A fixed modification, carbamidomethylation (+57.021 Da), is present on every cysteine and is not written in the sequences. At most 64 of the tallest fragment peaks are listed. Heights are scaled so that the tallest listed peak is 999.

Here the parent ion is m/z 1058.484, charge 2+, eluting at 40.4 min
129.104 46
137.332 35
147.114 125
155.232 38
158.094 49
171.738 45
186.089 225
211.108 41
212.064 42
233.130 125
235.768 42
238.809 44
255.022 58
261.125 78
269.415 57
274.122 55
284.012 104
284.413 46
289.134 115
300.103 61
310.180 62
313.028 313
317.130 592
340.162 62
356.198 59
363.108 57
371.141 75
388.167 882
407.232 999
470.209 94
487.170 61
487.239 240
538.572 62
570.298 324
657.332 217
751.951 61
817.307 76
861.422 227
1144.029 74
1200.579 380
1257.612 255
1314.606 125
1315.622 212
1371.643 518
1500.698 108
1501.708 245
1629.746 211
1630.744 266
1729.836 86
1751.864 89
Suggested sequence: NAMAVEEGGGPGGQGFSYPYK
Confidence in the match: 99%
Modifications: none; Elemental formula: C93H134N24O31S; Calculated mass: 2114.9368 Da; Backbone bonds with an ion: 15 of 20; Protein match: Bone morphogenetic protein 7 (BMP7, P18075); Species: Homo sapiens; Residues the ladder does not order: N1-A2, P11-Q14, G15-F16
Interpreted peaks:
ion	m/z
y1	147.114
y2	310.180
y3	407.232
y4	570.298
y5	657.332
y7	861.422
y11	1200.579
y12	1257.612
y13	1314.606
y14	1371.643
y15	1500.698
y16	1629.746
b2	186.089
b3	317.130
b4	388.167
b5	487.239
y1-H2O	129.104
b3-NH3	300.103
b4-NH3	371.141
b5-NH3	470.209
a2	158.094
a3	289.134
int YP-CO	233.130
int YP	261.125
int AMA	274.122
int PGGQ	340.162
y16+i	1630.744

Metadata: The sample comes from Homo sapiens. Which fragmentation method? HCD.